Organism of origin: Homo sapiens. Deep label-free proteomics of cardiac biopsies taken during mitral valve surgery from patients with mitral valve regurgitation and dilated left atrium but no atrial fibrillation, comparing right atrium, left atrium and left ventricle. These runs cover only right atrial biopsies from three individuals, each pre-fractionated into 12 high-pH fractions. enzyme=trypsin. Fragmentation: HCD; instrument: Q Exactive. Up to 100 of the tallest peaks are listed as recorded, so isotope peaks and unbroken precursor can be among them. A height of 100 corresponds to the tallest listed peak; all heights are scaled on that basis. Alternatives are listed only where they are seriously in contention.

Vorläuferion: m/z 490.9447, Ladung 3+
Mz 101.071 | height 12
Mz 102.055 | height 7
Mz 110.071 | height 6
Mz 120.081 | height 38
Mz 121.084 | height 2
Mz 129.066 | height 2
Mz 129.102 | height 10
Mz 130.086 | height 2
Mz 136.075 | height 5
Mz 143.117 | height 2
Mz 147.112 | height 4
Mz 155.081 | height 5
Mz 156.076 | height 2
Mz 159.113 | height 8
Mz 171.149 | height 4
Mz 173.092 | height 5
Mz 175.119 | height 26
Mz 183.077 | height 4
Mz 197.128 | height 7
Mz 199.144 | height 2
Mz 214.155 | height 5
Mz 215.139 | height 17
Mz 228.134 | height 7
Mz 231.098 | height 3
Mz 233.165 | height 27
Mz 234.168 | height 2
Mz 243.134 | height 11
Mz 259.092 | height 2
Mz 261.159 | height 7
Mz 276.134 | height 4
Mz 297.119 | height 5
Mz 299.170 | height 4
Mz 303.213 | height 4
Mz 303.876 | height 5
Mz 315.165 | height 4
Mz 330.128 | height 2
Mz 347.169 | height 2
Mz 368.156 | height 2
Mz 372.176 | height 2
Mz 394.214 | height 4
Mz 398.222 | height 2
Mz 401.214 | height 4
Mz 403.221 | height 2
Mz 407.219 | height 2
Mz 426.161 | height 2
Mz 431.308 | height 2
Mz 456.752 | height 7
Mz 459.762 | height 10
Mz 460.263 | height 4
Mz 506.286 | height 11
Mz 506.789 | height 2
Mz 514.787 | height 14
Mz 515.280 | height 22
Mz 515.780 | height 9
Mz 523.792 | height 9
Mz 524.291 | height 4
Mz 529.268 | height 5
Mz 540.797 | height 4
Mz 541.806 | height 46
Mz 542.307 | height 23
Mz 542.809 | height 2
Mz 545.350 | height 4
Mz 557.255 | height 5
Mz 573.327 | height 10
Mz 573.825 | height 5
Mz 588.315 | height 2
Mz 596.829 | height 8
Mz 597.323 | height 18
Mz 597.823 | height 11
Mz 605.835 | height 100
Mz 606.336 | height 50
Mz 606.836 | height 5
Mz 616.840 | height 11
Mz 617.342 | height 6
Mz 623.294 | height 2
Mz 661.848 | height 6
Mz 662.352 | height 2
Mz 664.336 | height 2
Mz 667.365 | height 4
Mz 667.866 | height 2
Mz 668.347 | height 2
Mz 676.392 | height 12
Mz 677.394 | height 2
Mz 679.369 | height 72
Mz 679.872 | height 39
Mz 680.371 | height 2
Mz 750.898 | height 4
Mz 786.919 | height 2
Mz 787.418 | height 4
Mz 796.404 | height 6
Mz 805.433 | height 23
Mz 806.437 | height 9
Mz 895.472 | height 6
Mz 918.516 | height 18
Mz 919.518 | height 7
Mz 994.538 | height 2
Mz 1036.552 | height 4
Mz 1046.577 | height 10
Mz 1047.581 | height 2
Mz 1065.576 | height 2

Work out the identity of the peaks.
y10²⁺	605.835
y11²⁺	679.369
y10²⁺ 13C	606.336
y9²⁺	541.806
y11²⁺ 13C	679.872
immonium F	120.081
a2	233.165
y1	175.119
y9²⁺ 13C	542.307
y10-NH3²⁺	597.323
immonium Q	101.071
y8²⁺	506.286
y10-NH3²⁺ 13C	597.823
y10-H2O²⁺	596.829
internal VQ	228.134
b2	261.159
y7²⁺	456.752
immonium E	102.055
y7-NH3	895.472
y6-NH3	796.404
y10²⁺ 13C2	606.836
y4	529.268
internal FQ	276.134
y5-H2O	667.365
internal QAV	299.170
internal VV-CO	171.149
y3	401.214
a2 13C	234.168
y6²⁺	407.219
y11²⁺ 13C2	680.371
internal FQA	347.169
y9-NH3	1065.576
y5-NH3	668.347
y8-NH3	994.538
immonium F 13C	121.084
y9²⁺ 13C2	542.809
y8²⁺ 13C	506.789
internal VV	199.144

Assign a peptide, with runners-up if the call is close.
  IFQAVVQRQPER 99%
Another precursor seems to contribute: LEEAGGATSVQIEMNKKR/4 at m/z 491.01, with b2 243.134, y2 303.213, b3 372.176, y3 431.308, y4 545.350, b6 557.255, y5 676.392, y6 805.433, y7 918.516, y8 1046.577